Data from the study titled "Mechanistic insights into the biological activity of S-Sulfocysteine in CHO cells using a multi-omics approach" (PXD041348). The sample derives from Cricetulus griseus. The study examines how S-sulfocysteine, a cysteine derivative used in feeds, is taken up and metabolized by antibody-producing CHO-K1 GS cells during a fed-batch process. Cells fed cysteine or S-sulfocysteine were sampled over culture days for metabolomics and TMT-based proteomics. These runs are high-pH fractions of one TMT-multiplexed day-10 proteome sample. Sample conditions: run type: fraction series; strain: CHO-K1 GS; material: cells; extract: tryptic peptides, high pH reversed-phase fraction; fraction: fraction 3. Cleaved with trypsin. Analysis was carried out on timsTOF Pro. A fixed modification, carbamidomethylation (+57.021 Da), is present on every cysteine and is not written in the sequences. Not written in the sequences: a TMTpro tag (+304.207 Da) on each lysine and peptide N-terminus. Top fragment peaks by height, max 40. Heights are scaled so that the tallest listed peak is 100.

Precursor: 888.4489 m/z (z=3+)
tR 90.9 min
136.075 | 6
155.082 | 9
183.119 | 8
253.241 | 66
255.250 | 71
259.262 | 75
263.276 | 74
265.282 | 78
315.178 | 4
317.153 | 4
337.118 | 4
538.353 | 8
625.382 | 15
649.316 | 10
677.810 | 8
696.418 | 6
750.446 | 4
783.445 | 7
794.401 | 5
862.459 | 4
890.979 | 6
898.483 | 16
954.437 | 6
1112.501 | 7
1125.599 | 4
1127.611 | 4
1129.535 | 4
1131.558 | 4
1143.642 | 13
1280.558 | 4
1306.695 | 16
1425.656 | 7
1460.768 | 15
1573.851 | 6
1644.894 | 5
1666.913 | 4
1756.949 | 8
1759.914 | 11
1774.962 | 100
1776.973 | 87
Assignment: LTCDCTGQGGAIQVDSASSK
P(correct): 0.90
Could also be: none close
Modified residues: only the fixed ones
Formula: C96[13C]14H185N27[15N]4O40S2
Share of listed intensity explained: 11%
Bond coverage: 10 of 19
Observed mass: 2662.325 Da
Order not fixed by the main ion series: L1-D4, T6-G7, Q8-A11, Q13-V14, S19-K20
Peak annotations: 538.353 = y2 | 625.382 = y3 | 696.418 = y4 | 783.445 = y5 | 794.401 = b4 | 898.483 = y6 | 954.437 = b5 | 1112.501 = b7 | 1125.599 = y8 | 1280.558 = b9-NH3 | 1425.656 = b11